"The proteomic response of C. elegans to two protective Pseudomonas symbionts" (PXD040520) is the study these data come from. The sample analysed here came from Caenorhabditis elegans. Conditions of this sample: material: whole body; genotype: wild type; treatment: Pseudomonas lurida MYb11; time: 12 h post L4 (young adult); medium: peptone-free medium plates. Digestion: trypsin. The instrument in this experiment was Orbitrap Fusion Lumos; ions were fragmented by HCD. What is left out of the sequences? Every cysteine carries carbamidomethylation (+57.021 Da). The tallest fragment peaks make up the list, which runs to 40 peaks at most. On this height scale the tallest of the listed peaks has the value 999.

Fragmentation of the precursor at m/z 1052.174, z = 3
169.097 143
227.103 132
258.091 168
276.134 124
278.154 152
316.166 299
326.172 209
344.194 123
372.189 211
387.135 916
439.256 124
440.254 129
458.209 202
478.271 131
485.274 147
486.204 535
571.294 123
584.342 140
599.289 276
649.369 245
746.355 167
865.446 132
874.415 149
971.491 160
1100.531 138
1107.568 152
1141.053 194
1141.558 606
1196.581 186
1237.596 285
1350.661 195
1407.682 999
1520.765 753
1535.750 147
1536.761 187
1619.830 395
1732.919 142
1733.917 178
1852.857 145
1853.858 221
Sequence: CPEVLFQPAFIGMEGAGIHETTYQSIMK (prob. 99%)
Modified residues: only the fixed ones
Formula: C141H216N34O42S3
Theoretical neutral mass: 3153.4974 Da
Intensity explained: 67%
Bonds covered: 15 of 27
Species: Caenorhabditis elegans
Observed mass: 3153.500 Da
Order not shown by the fragments: C1-P2, P8-I11, G12-E14, G15-A16, T21-Q24, S25-I26, M27-K28
Fragment matches:
169.097 143 int. PA
227.103 132 int. PE
258.091 168 b2
276.134 124 int. FQ
278.154 152 y2
316.166 299 int. PAF
326.172 209 int. PEV
344.194 123 unassigned
372.189 211 unassigned
387.135 916 b3
439.256 124 int. PEVL
440.254 129 unassigned
458.209 202 a4
478.271 131 y4
485.274 147 unassigned
486.204 535 b4
571.294 123 a5
584.342 140 unassigned
599.289 276 b5
649.369 245 unassigned
746.355 167 b6
865.446 132 unassigned
874.415 149 b7
971.491 160 y8
1100.531 138 y9
1107.568 152 unassigned
1141.053 194 y21++
1141.558 606 unassigned
1196.581 186 y22-NH3++
1237.596 285 y10
1350.661 195 y11
1407.682 999 y12
1520.765 753 unassigned
1535.750 147 y14
1536.761 187 y14 13C
1619.830 395 unassigned
1732.919 142 unassigned
1733.917 178 unassigned
1852.857 145 y17
1853.858 221 y17 13C